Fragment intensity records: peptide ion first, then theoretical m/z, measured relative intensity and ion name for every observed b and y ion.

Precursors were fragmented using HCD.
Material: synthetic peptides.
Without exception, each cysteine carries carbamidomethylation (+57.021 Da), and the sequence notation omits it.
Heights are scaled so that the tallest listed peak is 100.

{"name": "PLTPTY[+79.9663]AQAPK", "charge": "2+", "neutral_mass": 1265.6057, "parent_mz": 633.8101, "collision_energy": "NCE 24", "ions": [[211.144, 38, "b2"], [244.166, 13, "y2"], [312.192, 65, "b3"], [315.203, 2, "y3"], [478.218, 22, "y8 2+"], [514.298, 2, "y5"], [528.742, 40, "y9 2+"], [585.284, 2, "y10 2+"], [757.328, 2, "y6"], [858.376, 3, "y7"], [952.418, 1, "b8"], [955.428, 100, "y8"], [1023.455, 6, "b9"], [1056.476, 40, "y9"], [1169.560, 3, "y10"]]}

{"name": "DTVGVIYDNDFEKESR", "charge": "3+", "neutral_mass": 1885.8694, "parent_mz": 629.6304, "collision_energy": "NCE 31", "ions": [[175.119, 4, "y1"], [217.082, 30, "b2"], [262.151, 16, "y2"], [316.150, 6, "b3"], [373.172, 25, "b4"], [391.194, 8, "y3"], [398.203, 1, "y6 2+"], [472.240, 7, "b5"], [512.738, 16, "y8 2+"], [519.289, 11, "y4"], [570.252, 24, "y9 2+"], [648.331, 8, "y5"], [651.784, 91, "y10 2+"], [708.326, 100, "y11 2+"], [757.860, 15, "y12 2+"], [786.370, 91, "y13 2+"], [795.400, 14, "y6"], [835.905, 20, "y14 2+"], [910.427, 9, "y7"], [1024.469, 18, "y8"], [1139.496, 29, "y9"], [1302.560, 25, "y10"], [1415.644, 4, "y11"]]}

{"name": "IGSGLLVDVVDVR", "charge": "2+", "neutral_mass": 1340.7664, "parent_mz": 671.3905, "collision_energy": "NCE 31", "ions": [[171.113, 16, "b2"], [175.119, 20, "y1"], [258.145, 16, "b3"], [274.187, 57, "y2"], [315.166, 34, "b4"], [389.214, 9, "y3"], [428.250, 36, "b5"], [488.283, 14, "y4"], [541.334, 11, "b6"], [587.351, 23, "y5"], [614.848, 7, "y12 2+"], [640.403, 2, "b7"], [702.378, 75, "y6"], [755.430, 2, "b8"], [801.446, 100, "y7"], [914.531, 89, "y8"], [1027.615, 11, "y9"], [1084.636, 11, "y10"], [1171.668, 7, "y11"], [1228.690, 18, "y12"]]}

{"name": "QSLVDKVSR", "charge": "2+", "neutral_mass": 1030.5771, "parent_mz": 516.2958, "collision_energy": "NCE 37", "ions": [[175.119, 21, "y1"], [216.098, 14, "b2"], [245.161, 4, "y4 2+"], [262.151, 18, "y2"], [302.674, 7, "y5 2+"], [329.182, 10, "b3"], [352.208, 11, "y6 2+"], [361.219, 26, "y3"], [408.751, 7, "y7 2+"], [452.267, 7, "y8 2+"], [489.314, 79, "y4"], [604.341, 100, "y5"], [703.410, 60, "y6"], [816.494, 36, "y7"], [903.526, 17, "y8"]]}

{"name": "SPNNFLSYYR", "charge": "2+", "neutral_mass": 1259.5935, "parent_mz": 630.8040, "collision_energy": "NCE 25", "ions": [[175.119, 12, "y1"], [185.092, 24, "b2"], [299.135, 6, "b3"], [338.182, 16, "y2"], [413.178, 24, "b4"], [501.246, 22, "y3"], [538.762, 8, "y8 2+"], [560.246, 28, "b5"], [587.288, 85, "y9 2+"], [588.278, 93, "y4"], [673.330, 10, "b6"], [701.362, 100, "y5"], [760.362, 2, "b7"], [848.430, 45, "y6"], [923.426, 1, "b8"], [962.473, 35, "y7"], [1076.516, 37, "y8"], [1086.489, 2, "b9"]]}